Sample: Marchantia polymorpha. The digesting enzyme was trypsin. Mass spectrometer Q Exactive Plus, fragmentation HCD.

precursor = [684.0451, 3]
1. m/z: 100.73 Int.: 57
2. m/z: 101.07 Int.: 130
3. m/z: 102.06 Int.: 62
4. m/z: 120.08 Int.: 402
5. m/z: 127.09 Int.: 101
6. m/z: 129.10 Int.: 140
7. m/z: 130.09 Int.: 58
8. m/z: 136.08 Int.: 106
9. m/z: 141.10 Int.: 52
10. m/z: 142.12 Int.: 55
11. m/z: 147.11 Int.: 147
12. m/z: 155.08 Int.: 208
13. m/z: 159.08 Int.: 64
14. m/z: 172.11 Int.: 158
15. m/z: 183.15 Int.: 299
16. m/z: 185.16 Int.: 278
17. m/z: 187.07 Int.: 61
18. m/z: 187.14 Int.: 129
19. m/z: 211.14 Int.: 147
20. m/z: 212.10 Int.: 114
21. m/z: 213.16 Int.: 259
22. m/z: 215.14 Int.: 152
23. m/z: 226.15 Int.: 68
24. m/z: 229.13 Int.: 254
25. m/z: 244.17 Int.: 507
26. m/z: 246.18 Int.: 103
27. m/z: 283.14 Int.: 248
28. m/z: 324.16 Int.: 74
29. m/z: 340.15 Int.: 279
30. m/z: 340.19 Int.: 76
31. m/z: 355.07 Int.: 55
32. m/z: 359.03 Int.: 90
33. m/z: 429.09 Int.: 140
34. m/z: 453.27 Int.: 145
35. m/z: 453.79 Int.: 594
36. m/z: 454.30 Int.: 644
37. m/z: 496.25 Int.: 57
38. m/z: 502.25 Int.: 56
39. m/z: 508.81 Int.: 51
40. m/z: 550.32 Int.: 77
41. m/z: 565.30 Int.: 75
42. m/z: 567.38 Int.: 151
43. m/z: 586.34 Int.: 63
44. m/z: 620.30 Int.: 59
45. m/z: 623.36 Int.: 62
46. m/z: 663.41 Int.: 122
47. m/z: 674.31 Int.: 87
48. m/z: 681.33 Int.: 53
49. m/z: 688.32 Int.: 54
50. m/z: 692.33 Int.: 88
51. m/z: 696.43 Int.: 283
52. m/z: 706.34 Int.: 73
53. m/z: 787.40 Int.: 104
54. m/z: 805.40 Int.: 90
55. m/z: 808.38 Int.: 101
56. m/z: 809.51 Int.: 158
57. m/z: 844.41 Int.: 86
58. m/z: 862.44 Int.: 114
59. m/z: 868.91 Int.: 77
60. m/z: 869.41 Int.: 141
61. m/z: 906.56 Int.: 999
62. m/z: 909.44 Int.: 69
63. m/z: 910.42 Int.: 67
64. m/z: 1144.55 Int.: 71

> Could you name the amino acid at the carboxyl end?
Lysine, written K.

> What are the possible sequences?
1. ITGTEFGVGPGQPIEIPLPK, 99%

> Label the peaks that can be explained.
ion	m/z
immonium Q	101.07
immonium E	102.06
immonium F	120.08
GP-CO internal	127.09
y1-H2O	129.10
y1-NH3	130.09
y1	147.11
GP internal	155.08
TG internal	159.08
PI-CO internal	183.15
a2	187.14
PI internal	211.14
GPG internal	212.10
b2	215.14
y2-H2O	226.15
y2	244.17
PGQ internal	283.14
PIEI internal	453.27
y8²⁺	453.79
y4	454.30
b5	502.25
y9-H2O²⁺	508.81
PIEIP internal	550.32
y5	567.38
y11-NH3²⁺	586.34
y12²⁺	623.36
y6	696.43
b7	706.34
b8-H2O	787.40
b8	805.40
y7	809.51
b9-H2O	844.41
y8	906.56
b12	1144.55